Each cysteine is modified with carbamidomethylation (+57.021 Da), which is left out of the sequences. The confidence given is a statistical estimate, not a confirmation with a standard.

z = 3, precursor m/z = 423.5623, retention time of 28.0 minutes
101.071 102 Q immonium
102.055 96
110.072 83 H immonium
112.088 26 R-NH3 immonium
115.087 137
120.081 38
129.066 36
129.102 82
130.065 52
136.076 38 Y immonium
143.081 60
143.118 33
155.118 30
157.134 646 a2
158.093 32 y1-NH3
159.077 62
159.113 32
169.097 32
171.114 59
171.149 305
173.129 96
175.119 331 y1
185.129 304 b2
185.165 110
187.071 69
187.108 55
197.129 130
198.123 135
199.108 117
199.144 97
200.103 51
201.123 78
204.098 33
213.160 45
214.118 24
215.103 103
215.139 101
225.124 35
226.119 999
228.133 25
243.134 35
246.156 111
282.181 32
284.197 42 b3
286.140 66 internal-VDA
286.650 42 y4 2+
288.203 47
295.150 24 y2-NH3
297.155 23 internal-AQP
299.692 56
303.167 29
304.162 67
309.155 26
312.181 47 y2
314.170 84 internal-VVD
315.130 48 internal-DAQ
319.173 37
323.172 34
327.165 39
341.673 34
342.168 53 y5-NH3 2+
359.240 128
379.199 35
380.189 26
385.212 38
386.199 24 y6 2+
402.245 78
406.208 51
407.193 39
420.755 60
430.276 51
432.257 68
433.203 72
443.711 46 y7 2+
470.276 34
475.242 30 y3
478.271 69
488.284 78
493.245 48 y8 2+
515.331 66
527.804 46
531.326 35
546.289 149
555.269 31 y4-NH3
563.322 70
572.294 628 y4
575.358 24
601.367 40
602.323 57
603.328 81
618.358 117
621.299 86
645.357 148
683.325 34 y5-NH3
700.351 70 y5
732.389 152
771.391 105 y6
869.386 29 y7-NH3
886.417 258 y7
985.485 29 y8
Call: ALVVDAQPYHR (almost certain)
Modifications: none | Calculated monoisotopic mass: 1267.6673 Da | Bond coverage: 9 of 10 | From protein: methylmalonyl-CoA mutase (mutA, Q0RFZ7) | Location: 225-235 | Protein's organism: Frankia alni | Observed mass: 1267.665 Da | Residues whose order the peaks leave open: A1-L2

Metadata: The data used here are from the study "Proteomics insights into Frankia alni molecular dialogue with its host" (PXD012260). The sample comes from Frankia alni ACN14a. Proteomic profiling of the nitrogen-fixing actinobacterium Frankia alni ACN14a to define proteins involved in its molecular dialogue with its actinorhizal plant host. The peptides result from digestion with trypsin. Source instrument: Q Exactive.